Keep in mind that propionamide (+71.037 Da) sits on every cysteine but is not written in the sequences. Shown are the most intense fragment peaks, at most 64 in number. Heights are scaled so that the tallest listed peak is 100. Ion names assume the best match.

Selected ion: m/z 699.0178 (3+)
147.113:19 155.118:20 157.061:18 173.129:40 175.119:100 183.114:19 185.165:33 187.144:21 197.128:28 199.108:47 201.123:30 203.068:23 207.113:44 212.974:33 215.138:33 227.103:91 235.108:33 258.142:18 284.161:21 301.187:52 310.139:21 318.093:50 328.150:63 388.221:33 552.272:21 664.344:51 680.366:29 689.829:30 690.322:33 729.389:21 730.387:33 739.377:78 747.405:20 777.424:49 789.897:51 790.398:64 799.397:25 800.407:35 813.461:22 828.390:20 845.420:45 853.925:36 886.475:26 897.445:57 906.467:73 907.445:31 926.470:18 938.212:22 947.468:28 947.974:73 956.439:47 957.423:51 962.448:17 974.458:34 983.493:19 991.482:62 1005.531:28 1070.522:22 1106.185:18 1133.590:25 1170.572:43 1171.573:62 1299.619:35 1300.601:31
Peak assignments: no ion series assigned
Candidates: unassigned
Precursor neutral mass: 2094.032 Da

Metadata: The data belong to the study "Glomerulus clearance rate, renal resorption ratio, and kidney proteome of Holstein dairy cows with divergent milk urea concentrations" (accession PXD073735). Sample species: Bos taurus. Cleavage enzyme: trypsin. MS instrument: Q Exactive HF.